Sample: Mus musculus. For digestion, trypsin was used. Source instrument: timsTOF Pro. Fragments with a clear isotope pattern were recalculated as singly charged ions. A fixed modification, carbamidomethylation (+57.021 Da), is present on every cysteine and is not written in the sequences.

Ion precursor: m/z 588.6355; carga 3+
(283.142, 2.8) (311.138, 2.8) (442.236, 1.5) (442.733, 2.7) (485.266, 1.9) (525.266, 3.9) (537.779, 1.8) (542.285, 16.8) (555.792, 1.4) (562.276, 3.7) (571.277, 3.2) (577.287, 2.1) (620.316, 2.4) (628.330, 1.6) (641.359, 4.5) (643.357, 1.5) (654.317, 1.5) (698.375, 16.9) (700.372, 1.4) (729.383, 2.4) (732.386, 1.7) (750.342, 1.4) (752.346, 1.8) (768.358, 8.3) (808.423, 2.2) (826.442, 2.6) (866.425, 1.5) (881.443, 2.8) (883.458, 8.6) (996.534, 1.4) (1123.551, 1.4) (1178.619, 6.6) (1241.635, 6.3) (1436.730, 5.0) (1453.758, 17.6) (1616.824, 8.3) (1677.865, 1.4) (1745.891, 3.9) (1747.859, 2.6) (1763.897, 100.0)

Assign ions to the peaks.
{"a(2)": 283.14, "b(2)": 311.14, "y(8)^2": 442.24, "b(3)": 525.27, "y(4)": 542.29, "y(10)^2": 555.79, "b(9)^2": 562.28, "y(11)^2": 620.32, "y(5)": 641.36, "b(4)": 654.32, "y(6)": 698.38, "b(5)-18": 750.34, "b(5)": 768.36, "y(7)": 826.44, "y(8)-17": 866.43, "b(6)": 881.44, "y(8)": 883.46, "y(9)": 996.53, "b(9)": 1123.55, "y(12)-17": 1436.73, "y(12)": 1453.76, "y(13)": 1616.82, "precursor": 1763.90}

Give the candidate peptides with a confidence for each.
FYK[hydroxyisobutyryl]ENLGQGVMVHR (fairly confident, 90%)

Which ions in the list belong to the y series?
y4, y5, y6, y7, y8, y9, y10, y11, y12 and y13.

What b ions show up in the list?
b2, b3, b4, b5, b6 and b9.

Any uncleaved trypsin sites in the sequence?
None.

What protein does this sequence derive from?
Epoxide hydrolase 1 (Ephx1, Q9D379), residues 373 to 386.